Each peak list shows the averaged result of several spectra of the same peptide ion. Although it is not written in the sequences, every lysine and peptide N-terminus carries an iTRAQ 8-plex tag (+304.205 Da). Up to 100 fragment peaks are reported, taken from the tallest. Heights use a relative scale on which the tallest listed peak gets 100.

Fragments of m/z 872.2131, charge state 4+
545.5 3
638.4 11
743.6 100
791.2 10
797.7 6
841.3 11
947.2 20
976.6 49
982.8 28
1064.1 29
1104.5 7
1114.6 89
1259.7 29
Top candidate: M(ox)GKPDPSTAALAQAYTPGQPIQGYGVSR
Conf.: 0.90
Molecular formula: C139[13C]14H245N41[15N]2O47S
Theoretical neutral mass: 3484.8234 Da
Explained intensity: 63%
Bonds covered: 8 of 27
Source protein: NADPH-dependent oxidoreductase 2-alkenal reductase (AER, Q39172)
Residues whose order the peaks leave open: M1-A10, L11-Q13, P17-G18, P20-Q22, G23-R28
Interpreted peaks: 638.4: y6; 791.2: b10²⁺; 797.7: y15²⁺; 947.2: b13²⁺; 976.6: y9; 982.8: b14²⁺; 1064.1: b15²⁺; 1104.5: y10; 1114.6: b16²⁺

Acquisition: Organism(s): Arabidopsis thaliana. Acquired with CID fragmentation. Low-resolution MS/MS; allow 0.5 m/z on fragment masses.